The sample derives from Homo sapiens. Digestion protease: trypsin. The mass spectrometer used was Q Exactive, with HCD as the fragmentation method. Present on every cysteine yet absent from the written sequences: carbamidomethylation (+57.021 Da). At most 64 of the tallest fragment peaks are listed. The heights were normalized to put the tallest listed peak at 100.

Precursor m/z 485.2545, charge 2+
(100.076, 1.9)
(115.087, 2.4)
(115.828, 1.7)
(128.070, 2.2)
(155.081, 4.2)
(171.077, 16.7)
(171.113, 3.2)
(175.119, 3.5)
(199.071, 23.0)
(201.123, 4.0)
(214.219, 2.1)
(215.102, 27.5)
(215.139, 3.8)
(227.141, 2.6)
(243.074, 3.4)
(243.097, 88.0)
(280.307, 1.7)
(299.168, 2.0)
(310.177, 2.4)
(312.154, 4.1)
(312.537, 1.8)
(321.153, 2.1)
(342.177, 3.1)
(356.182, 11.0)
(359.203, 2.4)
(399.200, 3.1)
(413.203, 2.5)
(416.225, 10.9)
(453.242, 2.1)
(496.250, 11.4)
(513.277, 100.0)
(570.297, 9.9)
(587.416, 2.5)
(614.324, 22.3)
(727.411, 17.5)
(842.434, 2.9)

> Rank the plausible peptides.
1. (+26)-TDITPGPSR	85%

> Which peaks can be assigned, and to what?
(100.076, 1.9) a1
(115.087, 2.4) ?
(115.828, 1.7) ?
(128.070, 2.2) b1
(155.081, 4.2) int. PG
(171.077, 16.7) ?
(171.113, 3.2) ?
(175.119, 3.5) y1
(199.071, 23.0) ?
(201.123, 4.0) ?
(214.219, 2.1) ?
(215.102, 27.5) a2
(215.139, 3.8) int. IT
(227.141, 2.6) ?
(243.074, 3.4) ?
(243.097, 88.0) b2
(280.307, 1.7) ?
(299.168, 2.0) ?
(310.177, 2.4) ?
(312.154, 4.1) ?
(312.537, 1.8) ?
(321.153, 2.1) ?
(342.177, 3.1) y3-NH3
(356.182, 11.0) b3
(359.203, 2.4) y3
(399.200, 3.1) y4-NH3
(413.203, 2.5) ?
(416.225, 10.9) y4
(453.242, 2.1) ?
(496.250, 11.4) y5-NH3
(513.277, 100.0) y5
(570.297, 9.9) ?
(587.416, 2.5) ?
(614.324, 22.3) y6
(727.411, 17.5) y7
(842.434, 2.9) y8

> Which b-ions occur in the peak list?
b1, b2 and b3.